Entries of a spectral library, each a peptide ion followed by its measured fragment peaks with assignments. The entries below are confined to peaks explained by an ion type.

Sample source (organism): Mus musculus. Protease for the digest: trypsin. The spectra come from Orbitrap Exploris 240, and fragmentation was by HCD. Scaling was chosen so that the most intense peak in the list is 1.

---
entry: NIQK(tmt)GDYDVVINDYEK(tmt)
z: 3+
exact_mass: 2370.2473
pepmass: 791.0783
ions:
  200.136: 1.000  # a2
  897.436: 0.979  # y5
  668.371: 0.899  # y3
  376.270: 0.733  # y1
  230.166: 0.727  # whole tag
  505.310: 0.627  # y2
  1163.569: 0.581  # b8
  1010.518: 0.525  # y6
  783.395: 0.483  # y4
  136.074: 0.470  # Y immonium
  658.362: 0.300  # QK(tmt)GD internal
  228.131: 0.282  # b2
  885.484: 0.242  # b6
  713.438: 0.219  # b4
  880.409: 0.202  # y5-NH3
  530.305: 0.184  # K(tmt)GD internal
  486.316: 0.183  # QK(tmt) internal
  279.093: 0.182  # DY internal
  1262.636: 0.161  # b9
  1109.585: 0.139  # y7
  1146.546: 0.111  # b8-NH3
  582.288: 0.110  # b8 2+
  230.074: 0.102  # ND internal
  993.494: 0.098  # y6-NH3
Estimated confidence: 99%

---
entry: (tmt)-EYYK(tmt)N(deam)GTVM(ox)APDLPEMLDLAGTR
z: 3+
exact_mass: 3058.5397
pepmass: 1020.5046
ions:
  1102.537: 1.000  # y10
  517.301: 0.903  # y5
  1215.621: 0.858  # y11
  579.306: 0.846  # b5 2+
  707.872: 0.832  # b8 2+
  230.166: 0.828  # whole tag
  658.339: 0.723  # b7 2+
  1427.696: 0.579  # y13
  213.084: 0.442  # PD internal
  876.444: 0.366  # y8
  781.390: 0.331  # b9 2+
  175.116: 0.321  # y1
  632.328: 0.277  # y6
  359.207: 0.269  # b1
  1581.774: 0.232  # y15-CH4SO
  227.099: 0.230  # PE internal
  136.074: 0.218  # Y immonium
  586.244: 0.212  # PEMLD internal
  923.451: 0.186  # y17 2+
  1498.743: 0.182  # y14
  1005.489: 0.177  # y9
Estimated confidence: 95%